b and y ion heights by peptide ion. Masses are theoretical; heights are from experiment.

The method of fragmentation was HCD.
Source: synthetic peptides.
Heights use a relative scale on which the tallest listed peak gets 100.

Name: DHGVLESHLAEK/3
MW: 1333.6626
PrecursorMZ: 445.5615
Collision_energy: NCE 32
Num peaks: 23
147.11 100 y1
253.09 96 b2
276.16 5 y2
299.17 13 y5++
310.11 22 b3
342.69 24 y6++
347.19 30 y3
409.18 16 b4
438.20 43 b8++
460.28 42 y4
463.75 20 y8++
513.28 3 y9++
522.27 18 b5
530.26 5 b10++
541.80 52 y10++
594.79 12 b11++
597.34 5 y5
651.31 17 b6
684.37 32 y6
738.34 15 b7
813.41 19 y7
875.40 6 b8
926.49 22 y8

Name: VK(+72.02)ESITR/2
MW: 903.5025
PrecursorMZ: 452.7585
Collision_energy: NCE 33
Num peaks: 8
175.12 69 y1
276.17 24 y2
300.19 11 b2
389.25 4 y3
403.22 5 y6++
476.28 41 y4
605.33 100 y5
805.44 58 y6

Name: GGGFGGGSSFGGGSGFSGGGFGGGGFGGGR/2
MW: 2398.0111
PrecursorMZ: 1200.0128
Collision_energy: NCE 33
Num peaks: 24
175.12 22 y1
232.14 15 y2
289.16 22 y3
319.14 17 b4
346.18 63 y4
376.16 15 b5
493.25 11 y5
550.27 17 y6
607.29 30 y7
664.32 33 y8
721.34 91 y9
868.41 39 y10
925.43 38 y11
982.45 38 y12
1039.47 74 y13
1126.50 82 y14
1273.57 22 y15
1330.59 60 y16
1417.62 24 y17
1474.65 27 y18
1531.67 49 y19
1588.69 100 y20
1735.76 32 y21
1822.79 18 y22

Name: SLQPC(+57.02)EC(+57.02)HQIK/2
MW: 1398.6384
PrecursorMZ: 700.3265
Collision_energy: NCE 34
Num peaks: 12
147.11 16 y1
201.12 30 b2
260.20 6 y2
329.18 5 b3
388.26 5 y3
487.71 3 y7++
525.31 8 y4
536.24 30 y8++
685.35 10 y5
814.39 10 y6
974.42 14 y7
1071.47 100 y8

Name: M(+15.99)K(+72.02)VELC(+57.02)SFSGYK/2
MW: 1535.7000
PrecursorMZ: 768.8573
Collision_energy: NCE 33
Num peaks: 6
147.11 100 y1
310.18 26 y2
348.16 84 b2
447.23 64 b3
454.23 31 y4
688.33 32 y6

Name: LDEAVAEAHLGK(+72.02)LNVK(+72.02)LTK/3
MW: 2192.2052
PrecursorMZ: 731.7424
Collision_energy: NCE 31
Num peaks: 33
147.11 17 y1
229.12 100 b2
248.16 26 y2
358.16 41 b3
361.24 27 y3
429.20 47 b4
525.27 2 b10++
528.27 7 b5
544.34 8 y8++
553.78 1 b11++
561.36 23 y4
599.30 2 b6
660.43 4 y5
697.92 21 y11++
710.38 3 b13++
733.44 24 y12++
774.47 11 y6
797.96 12 y13++
816.93 2 b15++
833.48 66 y14++
883.01 40 y15++
887.56 18 y7
918.53 47 y16++
936.44 1 b9
983.05 24 y17++
1040.57 21 y18++
1087.67 8 y8
1144.69 55 y9
1257.78 28 y10
1394.84 5 y11
1465.87 3 y12
1632.86 1 b15
1832.98 1 b16

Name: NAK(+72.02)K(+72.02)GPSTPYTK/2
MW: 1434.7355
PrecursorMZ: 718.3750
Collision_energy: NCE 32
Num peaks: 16
147.11 17 y1
186.09 13 b2
248.16 24 y2
386.20 100 b3
411.22 2 y3
508.28 55 y4
586.32 4 b4
609.32 6 y5
625.83 22 y10++
643.34 10 b5
661.35 1 y11++
696.36 1 y6
793.41 18 y7
850.43 96 y8
1050.55 48 y9
1250.66 9 y10